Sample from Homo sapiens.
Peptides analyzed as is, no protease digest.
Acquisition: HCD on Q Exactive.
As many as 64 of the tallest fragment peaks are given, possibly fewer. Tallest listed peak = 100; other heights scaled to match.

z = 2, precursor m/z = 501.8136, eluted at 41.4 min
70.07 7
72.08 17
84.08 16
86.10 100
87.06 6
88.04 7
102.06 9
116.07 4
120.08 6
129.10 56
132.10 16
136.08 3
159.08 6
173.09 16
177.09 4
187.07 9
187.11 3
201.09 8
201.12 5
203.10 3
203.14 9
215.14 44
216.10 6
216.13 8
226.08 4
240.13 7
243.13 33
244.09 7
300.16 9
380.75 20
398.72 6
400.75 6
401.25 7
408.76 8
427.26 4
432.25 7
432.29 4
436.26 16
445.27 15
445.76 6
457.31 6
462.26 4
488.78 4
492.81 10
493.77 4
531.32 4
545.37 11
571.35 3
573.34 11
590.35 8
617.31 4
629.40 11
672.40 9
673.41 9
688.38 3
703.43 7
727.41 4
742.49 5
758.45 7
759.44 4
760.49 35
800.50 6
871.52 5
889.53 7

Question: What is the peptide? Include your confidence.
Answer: LESKLKTAL (99%)

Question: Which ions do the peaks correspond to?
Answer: {"imm K-NH3": 84.08, "imm L/I": 86.10, "imm E": 102.06, "y1": 132.10, "internal TA": 173.09, "y2": 203.14, "a2": 215.14, "internal SK": 216.13, "b2": 243.13, "y7++": 380.75, "b7++": 400.75, "b8-H2O++": 427.26, "y4": 432.29, "b8++": 436.26, "y8++": 445.27, "internal SKLK": 457.31, "p-H2O++": 492.81, "y5": 545.37, "b5": 571.35, "y7-H2O": 742.49, "y7": 760.49, "b7": 800.50, "b8": 871.52, "y8": 889.53}
Probable second peptide in the scan: GELLKKSDL (2+, m/z 501.80): b2 187.07, b3 300.16, y4 462.26, y5 590.35, y6 703.43